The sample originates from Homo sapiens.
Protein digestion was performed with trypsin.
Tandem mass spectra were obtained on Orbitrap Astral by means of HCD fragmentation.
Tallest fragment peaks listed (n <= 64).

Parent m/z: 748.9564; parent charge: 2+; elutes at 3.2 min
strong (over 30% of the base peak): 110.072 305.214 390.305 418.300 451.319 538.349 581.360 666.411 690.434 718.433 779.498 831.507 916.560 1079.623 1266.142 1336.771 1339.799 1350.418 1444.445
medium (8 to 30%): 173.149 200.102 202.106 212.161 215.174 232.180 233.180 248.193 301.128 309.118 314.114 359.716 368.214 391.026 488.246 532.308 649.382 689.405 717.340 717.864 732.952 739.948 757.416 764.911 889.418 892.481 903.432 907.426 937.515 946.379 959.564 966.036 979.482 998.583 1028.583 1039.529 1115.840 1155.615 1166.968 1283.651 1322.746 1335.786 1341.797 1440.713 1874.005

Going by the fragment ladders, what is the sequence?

Precursor m/z = 748.9564, charge = 2+, neutral mass = 1495.898 Da.

The y series goes from the C-terminus, and its starting value is water plus a proton (19.018):
y1 451.319: +432.301 = K(+304.21)
y2 538.349: +87.030 = S
y3 666.411: +128.062 = Q
y4 779.498: +113.087 = L/I
y5 916.560: +137.062 = H
y6 1079.623: +163.063 = Y
Last y ion to MH+: 417.28 = L/I with the terminal +304.21

Series: b; read from: N-terminus; start: a proton (1.007):
b1 418.300: +417.293 = L/I with the terminal +304.21
b2 581.360: +163.060 = Y
b3 718.433: +137.073 = H
b4 831.507: +113.074 = L/I
b5 959.564: +128.057 = Q
Last b ion to whole peptide (MH+, less water): 519.33 = a mass that would fit K(+304.21) + S

(tmtpro)-IYHLQSK(tmtpro) is the matched peptide, and its calculated mass is 1495.901 Da. These steps cannot tell L from I.

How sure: 99%
Ion assignments: imm(H) = 110.072; internal-YH = 301.128; intact tag = 305.214; a_1 = 390.305; b_1 = 418.300; y_1 = 451.319; y_2 = 538.349; b_2 = 581.360; y_3-NH3 = 649.382; y_3 = 666.411; a_3 = 690.434; b_3 = 718.433; prec-H2O++ = 739.948; y_4 = 779.498; b_4 = 831.507; y_5 = 916.560; b_5 = 959.564; b_6-H2O = 1028.583; y_6 = 1079.623